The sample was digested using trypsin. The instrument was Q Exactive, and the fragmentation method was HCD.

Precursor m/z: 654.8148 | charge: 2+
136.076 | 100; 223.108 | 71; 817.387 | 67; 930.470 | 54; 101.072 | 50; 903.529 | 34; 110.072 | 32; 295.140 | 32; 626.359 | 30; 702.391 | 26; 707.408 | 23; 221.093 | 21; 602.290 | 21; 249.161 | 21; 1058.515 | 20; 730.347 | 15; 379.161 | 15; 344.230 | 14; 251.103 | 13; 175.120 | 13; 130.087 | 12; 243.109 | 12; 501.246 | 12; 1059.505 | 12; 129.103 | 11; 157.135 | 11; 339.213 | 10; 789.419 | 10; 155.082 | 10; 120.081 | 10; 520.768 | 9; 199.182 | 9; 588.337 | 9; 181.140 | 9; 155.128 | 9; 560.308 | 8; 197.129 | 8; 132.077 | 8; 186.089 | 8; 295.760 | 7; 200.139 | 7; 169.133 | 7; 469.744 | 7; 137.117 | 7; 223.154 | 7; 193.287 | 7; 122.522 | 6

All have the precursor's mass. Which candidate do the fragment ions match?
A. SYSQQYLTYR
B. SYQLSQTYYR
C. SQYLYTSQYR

Which one? B, SYQLSQTYYR. Totals of matched b and y ions: 3 for A, 9 for B and 4 for C.

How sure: 99%
Peak identities: 175.120: y1, 501.246: y3, 602.290: y4, 730.347: y5, 817.387: y6, 930.470: y7, 1058.515: y8, 251.103: b2, 379.161: b3, 520.768: y8-18^2+, 223.108: a2, 101.072: imm. Q, 136.076: imm. Y